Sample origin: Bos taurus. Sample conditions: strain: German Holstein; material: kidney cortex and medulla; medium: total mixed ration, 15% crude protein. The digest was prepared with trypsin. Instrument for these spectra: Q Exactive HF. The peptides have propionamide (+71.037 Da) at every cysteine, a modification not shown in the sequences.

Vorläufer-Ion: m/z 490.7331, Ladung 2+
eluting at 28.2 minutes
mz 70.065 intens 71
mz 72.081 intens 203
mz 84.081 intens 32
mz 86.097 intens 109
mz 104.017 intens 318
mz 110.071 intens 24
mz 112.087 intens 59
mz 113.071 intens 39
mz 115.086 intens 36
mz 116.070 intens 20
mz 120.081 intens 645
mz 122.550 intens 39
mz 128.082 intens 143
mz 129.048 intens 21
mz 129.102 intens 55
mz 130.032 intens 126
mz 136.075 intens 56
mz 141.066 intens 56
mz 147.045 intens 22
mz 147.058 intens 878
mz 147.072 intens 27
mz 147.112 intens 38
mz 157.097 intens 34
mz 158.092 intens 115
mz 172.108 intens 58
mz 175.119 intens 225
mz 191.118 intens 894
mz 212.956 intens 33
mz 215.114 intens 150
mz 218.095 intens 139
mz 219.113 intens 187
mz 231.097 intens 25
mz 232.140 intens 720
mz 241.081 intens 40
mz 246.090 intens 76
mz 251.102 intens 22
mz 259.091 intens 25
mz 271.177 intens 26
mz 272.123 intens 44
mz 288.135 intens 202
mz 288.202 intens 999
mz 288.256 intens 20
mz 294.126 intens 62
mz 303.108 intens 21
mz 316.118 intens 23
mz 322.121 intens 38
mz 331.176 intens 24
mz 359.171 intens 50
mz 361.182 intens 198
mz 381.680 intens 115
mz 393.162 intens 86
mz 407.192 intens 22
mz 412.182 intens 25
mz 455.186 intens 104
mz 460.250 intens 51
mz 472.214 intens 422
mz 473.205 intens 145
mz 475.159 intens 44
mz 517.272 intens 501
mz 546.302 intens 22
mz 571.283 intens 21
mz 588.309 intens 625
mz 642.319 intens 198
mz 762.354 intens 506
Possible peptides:
#1 AFCAGGDIR, probability 0.99
Modified residues: only the fixed ones
Elemental formula: C41H65N13O13S
Calculated monoisotopic mass: 979.4546 Da
Precursor mass error: -3.0 ppm
Intensity explained: 53%
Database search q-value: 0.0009
Protein match: 3-hydroxyisobutyryl-CoA hydrolase, mitochondrial (HIBCH, Q2HJ73)
Order not shown by the fragments: A1-F2, G6-D7
Peak labels: 86.097 imm. L/I, 112.087 imm. R-NH3, 120.081 imm. F, 158.092 y1-NH3, 175.119 y1, 191.118 a2, 218.095 int(CA-CO), 219.113 b2, 246.090 int(CA), 271.177 y2-NH3, 288.202 y2, 294.126 int(FC-CO), 322.121 int(FC), 381.680 y7++, 393.162 b3, 460.250 y4, 517.272 y5, 571.283 y6-NH3, 588.309 y6, 762.354 y7